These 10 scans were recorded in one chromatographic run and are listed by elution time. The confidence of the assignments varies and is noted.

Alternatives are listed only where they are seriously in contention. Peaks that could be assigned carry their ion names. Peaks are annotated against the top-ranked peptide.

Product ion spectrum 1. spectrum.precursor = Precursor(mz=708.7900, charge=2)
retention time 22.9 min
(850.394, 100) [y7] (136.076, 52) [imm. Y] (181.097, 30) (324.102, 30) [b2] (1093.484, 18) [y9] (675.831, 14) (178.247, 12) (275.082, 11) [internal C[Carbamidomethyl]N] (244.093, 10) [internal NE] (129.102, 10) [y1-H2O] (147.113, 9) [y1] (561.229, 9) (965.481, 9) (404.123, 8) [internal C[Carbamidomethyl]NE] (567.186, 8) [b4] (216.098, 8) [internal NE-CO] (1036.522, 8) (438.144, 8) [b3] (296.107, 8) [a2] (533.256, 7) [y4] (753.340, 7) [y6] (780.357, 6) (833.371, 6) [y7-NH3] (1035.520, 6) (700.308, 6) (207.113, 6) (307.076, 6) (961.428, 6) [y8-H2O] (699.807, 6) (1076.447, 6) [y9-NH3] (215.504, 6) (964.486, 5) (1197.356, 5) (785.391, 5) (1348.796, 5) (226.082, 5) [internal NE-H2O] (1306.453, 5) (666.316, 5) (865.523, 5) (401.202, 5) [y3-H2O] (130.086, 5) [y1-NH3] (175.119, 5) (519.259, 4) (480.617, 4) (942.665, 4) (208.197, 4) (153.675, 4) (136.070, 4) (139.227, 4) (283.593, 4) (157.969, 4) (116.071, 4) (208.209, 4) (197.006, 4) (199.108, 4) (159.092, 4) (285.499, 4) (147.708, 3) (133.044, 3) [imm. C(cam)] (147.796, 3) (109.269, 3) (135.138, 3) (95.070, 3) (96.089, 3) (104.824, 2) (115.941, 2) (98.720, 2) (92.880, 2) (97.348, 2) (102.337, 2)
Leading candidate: YC[Carbamidomethyl]NEPGYNE[Methyl]EK, 0.45 or YC[Carbamidomethyl]NEPGYNEE[Methyl]K, 0.45

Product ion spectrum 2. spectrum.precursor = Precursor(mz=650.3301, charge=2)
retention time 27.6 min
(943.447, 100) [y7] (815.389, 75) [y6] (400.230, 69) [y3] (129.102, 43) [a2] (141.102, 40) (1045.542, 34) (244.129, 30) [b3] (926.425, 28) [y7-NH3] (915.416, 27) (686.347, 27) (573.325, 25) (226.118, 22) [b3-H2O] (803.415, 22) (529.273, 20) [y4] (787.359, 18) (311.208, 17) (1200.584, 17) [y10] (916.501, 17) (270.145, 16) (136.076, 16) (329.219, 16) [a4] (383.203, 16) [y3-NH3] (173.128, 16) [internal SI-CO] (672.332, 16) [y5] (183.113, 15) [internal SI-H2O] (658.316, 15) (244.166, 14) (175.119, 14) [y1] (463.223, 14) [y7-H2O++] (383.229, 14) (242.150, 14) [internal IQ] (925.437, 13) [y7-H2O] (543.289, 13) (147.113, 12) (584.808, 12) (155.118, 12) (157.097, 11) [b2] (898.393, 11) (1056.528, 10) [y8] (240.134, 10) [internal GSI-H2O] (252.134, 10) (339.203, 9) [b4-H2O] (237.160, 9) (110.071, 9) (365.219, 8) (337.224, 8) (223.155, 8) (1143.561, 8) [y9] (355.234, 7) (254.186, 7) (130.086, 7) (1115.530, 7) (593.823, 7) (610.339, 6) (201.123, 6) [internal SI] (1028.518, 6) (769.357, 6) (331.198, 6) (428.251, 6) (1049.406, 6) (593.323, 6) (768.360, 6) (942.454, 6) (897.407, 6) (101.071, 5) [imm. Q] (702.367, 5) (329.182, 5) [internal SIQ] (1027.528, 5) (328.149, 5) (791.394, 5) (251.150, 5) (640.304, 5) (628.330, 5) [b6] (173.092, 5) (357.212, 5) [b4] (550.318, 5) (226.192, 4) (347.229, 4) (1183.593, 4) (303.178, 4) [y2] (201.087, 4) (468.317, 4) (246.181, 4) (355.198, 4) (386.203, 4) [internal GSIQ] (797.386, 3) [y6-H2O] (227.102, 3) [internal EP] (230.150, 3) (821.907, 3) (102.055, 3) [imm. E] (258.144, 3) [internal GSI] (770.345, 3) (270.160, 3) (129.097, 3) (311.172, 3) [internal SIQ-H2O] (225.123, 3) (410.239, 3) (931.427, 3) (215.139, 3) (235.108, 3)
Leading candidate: VGSIQE[Methyl]E[Methyl]EPQR, 0.40 or VGSIQE[Methyl]EE[Methyl]PQR, 0.40 or VGSIQEE[Methyl]E[Methyl]PQR, 0.10

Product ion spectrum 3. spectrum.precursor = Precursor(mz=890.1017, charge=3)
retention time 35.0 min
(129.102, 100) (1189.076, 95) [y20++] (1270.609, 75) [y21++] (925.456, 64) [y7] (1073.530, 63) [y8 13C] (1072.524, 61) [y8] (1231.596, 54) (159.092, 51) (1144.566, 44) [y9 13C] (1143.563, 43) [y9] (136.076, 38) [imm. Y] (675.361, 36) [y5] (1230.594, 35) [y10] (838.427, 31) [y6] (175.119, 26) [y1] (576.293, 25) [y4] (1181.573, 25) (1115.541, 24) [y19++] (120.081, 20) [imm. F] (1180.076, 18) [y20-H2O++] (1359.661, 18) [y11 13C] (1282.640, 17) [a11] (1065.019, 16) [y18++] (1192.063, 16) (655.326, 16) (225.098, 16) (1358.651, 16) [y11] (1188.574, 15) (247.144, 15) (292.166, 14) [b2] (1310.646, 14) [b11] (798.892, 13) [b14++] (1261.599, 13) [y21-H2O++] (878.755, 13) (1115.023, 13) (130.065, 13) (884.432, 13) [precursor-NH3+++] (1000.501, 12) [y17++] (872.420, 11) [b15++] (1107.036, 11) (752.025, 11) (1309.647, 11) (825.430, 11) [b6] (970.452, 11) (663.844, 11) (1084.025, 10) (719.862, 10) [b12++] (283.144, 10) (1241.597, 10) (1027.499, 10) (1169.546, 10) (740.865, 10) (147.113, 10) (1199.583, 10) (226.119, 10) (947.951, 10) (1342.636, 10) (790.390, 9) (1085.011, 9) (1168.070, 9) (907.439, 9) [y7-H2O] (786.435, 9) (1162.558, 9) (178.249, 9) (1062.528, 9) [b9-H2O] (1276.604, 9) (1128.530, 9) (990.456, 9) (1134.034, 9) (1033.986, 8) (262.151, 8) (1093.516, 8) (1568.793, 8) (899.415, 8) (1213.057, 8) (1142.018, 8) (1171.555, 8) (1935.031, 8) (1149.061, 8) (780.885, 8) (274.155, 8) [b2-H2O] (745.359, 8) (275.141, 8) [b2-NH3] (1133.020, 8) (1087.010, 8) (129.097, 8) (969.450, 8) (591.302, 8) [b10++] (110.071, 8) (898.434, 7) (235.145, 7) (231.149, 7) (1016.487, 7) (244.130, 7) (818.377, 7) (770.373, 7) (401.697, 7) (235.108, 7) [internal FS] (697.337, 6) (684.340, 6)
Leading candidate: KYFTERPASTQ[Deamidated]QSAFSYVC[Carbamidomethyl]QLR, 0.80 or KYFTERPASTQQ[Deamidated]SAFSYVC[Carbamidomethyl]QLR, 0.15

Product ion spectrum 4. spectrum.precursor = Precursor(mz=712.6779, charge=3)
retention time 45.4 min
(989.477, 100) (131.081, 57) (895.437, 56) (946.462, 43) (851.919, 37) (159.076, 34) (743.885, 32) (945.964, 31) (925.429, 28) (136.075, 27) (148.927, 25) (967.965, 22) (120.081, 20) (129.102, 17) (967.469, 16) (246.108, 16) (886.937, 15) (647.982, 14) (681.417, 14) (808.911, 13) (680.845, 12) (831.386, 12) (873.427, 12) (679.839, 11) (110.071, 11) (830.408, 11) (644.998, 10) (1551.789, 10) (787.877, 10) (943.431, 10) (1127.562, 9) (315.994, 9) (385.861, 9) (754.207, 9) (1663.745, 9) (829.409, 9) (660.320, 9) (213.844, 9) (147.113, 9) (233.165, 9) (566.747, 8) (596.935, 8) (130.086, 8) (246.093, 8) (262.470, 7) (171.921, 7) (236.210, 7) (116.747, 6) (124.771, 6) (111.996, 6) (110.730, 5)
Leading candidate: unknown

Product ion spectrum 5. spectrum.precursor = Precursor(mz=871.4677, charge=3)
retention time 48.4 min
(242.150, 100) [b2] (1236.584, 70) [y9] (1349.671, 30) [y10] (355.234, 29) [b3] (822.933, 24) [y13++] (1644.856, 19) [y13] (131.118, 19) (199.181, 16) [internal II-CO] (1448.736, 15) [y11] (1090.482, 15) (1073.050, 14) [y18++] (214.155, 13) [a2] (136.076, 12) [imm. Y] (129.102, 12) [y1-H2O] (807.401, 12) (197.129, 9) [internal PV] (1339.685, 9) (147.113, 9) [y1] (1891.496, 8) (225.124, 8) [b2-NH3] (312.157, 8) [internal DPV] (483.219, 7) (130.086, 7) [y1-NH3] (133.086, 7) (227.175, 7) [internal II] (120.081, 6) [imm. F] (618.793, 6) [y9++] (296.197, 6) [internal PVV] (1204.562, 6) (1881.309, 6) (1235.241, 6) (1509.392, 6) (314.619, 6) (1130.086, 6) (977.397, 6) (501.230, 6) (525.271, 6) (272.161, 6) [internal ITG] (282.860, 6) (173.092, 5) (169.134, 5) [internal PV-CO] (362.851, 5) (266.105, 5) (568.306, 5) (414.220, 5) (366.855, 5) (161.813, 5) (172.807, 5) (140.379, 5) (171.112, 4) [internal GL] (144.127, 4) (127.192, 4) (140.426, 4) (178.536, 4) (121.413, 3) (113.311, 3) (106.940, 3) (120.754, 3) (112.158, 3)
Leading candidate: LQIITGLNDPVVLPQH[Carbamidomethyl]C[Carbamidomethyl]YSFLK, 0.35

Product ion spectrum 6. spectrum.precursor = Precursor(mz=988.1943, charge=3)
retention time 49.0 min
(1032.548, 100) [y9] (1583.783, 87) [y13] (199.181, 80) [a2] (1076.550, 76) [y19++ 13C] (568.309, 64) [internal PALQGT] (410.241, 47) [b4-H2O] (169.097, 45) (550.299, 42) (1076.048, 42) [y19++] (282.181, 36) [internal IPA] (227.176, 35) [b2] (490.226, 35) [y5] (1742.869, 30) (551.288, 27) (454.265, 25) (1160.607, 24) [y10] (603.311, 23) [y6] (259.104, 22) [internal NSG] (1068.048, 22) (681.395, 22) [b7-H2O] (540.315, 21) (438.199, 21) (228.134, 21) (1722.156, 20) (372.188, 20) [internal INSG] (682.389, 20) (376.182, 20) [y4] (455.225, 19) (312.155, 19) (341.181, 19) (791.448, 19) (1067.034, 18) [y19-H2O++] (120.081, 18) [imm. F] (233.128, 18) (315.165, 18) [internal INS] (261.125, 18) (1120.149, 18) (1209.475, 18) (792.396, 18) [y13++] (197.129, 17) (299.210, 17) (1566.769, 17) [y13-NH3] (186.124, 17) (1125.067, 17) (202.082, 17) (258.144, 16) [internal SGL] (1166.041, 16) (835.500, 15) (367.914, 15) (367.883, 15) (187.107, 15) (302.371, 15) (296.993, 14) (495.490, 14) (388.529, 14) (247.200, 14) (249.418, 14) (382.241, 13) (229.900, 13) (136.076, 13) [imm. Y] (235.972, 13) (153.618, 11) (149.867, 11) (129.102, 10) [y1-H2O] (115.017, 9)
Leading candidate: IINSGLTIPALQGTPYYQPFK[Carbamidomethyl]LNGGDK, 0.40

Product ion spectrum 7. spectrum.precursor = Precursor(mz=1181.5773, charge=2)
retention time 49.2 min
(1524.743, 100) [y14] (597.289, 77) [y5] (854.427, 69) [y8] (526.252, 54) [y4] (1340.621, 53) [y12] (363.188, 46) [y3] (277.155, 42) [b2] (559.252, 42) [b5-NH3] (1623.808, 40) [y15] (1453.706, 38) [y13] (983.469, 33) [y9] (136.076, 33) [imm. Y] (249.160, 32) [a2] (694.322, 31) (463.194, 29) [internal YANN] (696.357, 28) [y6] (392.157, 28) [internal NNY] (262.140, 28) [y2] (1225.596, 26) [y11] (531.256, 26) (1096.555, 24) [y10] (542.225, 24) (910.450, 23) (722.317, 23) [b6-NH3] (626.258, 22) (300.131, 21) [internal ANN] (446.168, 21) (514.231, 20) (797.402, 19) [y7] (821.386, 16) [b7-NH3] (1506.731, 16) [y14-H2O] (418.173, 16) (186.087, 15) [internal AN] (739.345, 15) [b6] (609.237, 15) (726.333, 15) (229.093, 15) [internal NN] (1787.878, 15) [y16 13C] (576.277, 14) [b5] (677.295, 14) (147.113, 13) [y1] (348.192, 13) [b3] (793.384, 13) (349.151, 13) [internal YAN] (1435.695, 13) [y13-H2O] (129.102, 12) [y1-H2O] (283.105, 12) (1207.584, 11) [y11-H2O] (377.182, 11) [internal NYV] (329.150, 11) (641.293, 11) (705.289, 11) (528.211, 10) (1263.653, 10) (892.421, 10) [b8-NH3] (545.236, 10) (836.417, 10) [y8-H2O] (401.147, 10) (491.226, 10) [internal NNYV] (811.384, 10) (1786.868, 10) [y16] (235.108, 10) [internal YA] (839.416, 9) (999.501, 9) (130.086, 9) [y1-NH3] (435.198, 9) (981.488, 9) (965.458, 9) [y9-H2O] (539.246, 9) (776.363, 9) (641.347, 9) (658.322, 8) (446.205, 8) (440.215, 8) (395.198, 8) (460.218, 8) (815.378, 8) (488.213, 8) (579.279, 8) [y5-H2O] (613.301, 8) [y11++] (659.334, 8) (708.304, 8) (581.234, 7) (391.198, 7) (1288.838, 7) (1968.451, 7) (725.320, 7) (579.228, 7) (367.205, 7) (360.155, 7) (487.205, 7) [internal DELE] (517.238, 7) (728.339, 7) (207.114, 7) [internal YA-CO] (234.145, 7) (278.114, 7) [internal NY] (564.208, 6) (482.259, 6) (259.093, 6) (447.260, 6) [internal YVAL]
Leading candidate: LYANNYVALDELEGTVAYTDK, 0.90 or LYANNYVALDELEGTAVYTDK, 0.10

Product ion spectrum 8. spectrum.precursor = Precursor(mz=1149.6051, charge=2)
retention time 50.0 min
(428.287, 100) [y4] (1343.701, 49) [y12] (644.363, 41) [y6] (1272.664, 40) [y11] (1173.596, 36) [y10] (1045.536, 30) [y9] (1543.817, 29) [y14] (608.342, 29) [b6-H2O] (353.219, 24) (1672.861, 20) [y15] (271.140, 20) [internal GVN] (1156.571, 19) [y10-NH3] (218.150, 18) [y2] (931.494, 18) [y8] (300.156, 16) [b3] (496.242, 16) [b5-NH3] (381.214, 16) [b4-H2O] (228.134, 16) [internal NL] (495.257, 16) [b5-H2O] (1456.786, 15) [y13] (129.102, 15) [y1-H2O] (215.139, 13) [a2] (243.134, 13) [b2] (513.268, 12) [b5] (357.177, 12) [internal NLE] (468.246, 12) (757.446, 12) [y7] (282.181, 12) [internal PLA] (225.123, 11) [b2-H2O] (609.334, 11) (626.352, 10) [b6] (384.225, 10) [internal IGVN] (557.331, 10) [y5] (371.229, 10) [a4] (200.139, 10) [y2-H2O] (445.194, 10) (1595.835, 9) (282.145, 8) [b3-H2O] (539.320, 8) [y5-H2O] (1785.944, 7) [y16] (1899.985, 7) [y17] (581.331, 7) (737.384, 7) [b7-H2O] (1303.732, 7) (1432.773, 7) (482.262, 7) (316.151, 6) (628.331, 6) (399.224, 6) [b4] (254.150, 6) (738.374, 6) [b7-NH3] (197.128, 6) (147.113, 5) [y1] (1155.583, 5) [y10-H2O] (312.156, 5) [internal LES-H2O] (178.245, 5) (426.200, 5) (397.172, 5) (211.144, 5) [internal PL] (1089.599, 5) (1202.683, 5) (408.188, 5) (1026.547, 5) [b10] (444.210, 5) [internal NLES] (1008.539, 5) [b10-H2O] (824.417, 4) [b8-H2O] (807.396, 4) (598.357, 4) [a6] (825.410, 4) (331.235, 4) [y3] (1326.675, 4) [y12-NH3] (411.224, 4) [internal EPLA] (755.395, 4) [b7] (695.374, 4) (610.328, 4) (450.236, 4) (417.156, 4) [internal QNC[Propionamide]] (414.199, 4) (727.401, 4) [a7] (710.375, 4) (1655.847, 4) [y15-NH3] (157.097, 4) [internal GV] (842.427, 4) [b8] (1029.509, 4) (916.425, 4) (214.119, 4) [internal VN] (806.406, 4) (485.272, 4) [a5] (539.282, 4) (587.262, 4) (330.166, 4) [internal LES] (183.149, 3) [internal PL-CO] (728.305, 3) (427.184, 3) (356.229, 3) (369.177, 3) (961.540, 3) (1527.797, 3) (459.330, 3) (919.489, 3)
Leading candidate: EIGVNLESLAVQNC[Propionamide]ISEPLAK, 0.90

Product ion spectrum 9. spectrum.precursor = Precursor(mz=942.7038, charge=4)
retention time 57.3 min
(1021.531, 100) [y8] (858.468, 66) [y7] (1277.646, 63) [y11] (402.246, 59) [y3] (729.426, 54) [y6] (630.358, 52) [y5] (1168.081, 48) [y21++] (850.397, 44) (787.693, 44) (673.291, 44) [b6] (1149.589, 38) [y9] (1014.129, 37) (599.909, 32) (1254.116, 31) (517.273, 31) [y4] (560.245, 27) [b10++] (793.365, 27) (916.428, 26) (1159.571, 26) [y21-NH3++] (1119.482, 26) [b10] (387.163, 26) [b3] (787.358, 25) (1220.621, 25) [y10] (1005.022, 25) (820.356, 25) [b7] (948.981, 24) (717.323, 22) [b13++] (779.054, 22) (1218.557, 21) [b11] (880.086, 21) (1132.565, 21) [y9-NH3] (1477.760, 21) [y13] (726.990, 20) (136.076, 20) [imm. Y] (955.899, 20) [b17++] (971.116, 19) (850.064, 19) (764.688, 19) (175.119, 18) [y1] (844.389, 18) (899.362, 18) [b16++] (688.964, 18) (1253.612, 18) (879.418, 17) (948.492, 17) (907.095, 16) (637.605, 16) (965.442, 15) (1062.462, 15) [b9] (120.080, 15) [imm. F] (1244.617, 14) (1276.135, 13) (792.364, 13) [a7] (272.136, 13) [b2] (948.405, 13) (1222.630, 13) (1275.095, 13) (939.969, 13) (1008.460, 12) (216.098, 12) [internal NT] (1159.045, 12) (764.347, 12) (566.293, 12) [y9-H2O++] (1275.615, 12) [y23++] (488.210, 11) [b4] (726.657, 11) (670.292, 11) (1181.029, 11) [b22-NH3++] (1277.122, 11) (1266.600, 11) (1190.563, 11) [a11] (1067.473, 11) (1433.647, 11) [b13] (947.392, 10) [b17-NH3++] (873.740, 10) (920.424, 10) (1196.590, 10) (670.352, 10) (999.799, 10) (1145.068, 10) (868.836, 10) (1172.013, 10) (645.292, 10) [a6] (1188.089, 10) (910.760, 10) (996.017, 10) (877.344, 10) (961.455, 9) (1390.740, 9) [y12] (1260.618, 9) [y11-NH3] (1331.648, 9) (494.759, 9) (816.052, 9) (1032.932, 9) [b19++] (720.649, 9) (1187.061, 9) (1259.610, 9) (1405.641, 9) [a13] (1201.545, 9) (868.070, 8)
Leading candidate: RDDTGQFQNGVNTPNDLPGLLSLGAQYEVLDNLR + a calcium ion in place of two protons (+37.947 Da) (site open), 0.90

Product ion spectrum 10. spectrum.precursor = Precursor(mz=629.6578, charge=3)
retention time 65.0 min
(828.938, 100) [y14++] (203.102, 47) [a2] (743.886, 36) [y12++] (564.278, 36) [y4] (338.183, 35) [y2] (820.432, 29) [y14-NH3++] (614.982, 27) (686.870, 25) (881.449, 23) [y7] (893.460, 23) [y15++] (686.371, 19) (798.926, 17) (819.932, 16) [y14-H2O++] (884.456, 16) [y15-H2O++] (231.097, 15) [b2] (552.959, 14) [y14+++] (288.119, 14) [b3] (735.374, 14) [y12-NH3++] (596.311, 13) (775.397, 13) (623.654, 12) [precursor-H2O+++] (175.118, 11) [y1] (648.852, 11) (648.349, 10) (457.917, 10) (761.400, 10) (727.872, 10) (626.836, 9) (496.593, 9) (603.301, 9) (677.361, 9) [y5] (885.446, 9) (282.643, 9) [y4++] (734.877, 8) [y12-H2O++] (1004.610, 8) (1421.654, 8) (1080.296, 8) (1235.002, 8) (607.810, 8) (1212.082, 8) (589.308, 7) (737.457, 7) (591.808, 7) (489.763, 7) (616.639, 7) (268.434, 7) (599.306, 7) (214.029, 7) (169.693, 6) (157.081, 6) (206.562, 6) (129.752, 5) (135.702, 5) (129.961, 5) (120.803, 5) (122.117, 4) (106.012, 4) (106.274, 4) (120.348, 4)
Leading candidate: TEGIDLLLLGFLPEYR with a calcium ion in place of two protons (+37.947 Da); the site is not settled, 0.90

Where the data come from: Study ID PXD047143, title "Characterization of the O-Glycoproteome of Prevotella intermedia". This one is from Prevotella intermedia ATCC 25611 = DSM 20706. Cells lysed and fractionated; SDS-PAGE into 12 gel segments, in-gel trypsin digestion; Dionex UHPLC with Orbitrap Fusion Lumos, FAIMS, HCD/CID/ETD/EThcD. Experimental condition: strain: ATCC 25611. The peptides come from proteins digested with trypsin. The instrument was Orbitrap Fusion Lumos.